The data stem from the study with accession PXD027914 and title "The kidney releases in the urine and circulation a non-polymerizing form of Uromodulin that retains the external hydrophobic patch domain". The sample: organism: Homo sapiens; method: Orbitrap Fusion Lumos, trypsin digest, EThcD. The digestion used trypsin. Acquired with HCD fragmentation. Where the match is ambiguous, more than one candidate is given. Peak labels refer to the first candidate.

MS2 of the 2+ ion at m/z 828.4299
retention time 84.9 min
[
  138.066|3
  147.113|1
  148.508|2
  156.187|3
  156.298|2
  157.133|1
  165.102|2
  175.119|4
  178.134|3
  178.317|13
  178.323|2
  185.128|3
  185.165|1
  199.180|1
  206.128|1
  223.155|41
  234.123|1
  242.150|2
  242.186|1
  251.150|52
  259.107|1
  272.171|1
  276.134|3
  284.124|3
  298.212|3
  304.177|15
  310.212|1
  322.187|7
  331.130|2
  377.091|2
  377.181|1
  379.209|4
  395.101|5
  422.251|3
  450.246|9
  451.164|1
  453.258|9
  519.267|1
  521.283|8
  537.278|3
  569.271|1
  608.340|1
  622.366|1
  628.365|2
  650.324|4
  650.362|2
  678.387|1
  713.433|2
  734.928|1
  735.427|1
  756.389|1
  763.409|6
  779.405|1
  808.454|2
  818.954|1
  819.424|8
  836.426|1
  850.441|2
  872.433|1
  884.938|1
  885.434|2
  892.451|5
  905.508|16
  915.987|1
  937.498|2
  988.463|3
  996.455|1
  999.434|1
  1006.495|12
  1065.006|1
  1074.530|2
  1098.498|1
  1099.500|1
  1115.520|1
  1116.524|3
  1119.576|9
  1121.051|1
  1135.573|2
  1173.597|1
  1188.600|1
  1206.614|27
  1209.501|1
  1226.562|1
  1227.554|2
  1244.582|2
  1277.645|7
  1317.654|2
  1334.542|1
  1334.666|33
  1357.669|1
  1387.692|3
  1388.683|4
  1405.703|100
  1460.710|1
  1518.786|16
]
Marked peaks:
  1405.70 y13
  251.15 b2
  223.16 a2
  1334.67 b13
  1206.61 b12
  1518.79 y14
  304.18 b3-H2O
  1006.50 y8
  450.25 b5
  1119.58 y9
  521.28 y4
  819.42 p-H2O^2
  1277.65 y11
  322.19 b3
  763.41 y6
  892.45 y7
  175.12 y1
  650.32 y5
  1388.68 y13-NH3
  379.21 b4
  185.13 int. LA
  1387.69 y13-H2O
  537.28 b6
  422.25 a5
  276.13 int. QF
  1135.57 b11
  242.15 int. LAG
  650.36 b7
  157.13 int. LA-CO
  519.27 b6-H2O
  1188.60 b12-H2O
  622.37 a7
Putative peptide: HLAGASLNEIEAQFR [confident, 99%]
Mass error: +1.5 ppm
Explained intensity: 74%
Observed mass: 1654.845 Da
Residues whose order the peaks leave open: none